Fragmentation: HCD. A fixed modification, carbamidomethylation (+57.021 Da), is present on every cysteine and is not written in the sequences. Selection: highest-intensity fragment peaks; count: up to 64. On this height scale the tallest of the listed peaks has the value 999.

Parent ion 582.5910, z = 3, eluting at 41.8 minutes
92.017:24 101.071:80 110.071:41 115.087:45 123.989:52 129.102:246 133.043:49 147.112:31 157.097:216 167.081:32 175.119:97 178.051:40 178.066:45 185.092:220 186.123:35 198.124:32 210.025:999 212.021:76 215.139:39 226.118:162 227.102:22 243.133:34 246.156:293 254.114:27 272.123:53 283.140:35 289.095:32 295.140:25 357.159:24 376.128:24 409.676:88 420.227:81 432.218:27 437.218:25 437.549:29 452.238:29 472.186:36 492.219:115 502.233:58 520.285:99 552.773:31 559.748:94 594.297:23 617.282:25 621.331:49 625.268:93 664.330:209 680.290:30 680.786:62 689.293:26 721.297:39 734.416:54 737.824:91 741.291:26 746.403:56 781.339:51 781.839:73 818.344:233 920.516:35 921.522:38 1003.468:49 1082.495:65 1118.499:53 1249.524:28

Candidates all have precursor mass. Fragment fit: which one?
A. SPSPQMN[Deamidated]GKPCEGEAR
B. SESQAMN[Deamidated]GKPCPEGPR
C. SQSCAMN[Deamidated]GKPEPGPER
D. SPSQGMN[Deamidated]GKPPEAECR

Pick A, SPSPQMN[Deamidated]GKPCEGEAR. Matched b and y fragment ions: 16 for A, 1 for B, 1 for C and 6 for D.

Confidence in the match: 0.99
Labelled peaks:
imm(Q): 101.071
imm(C(cam)): 133.043
a2: 157.097
b2-18: 167.081
y1: 175.119
b2: 185.092
y2: 246.156
b3-18: 254.114
b3: 272.123
internal PQM: 357.159
y7^2+: 409.676
y4: 432.218
internal PQMN[Deamidated]: 472.186
y13^3+: 492.219
y9^2+: 502.233
y10^2+: 559.748
y11^2+: 625.268
y12-18^2+: 680.290
y12-17^2+: 680.786
y12^2+: 689.293
y6: 721.297
y13^2+: 737.824
y14^2+: 781.339
y14^2+ M+1: 781.839
y7: 818.344
y9: 1003.468
y11: 1249.524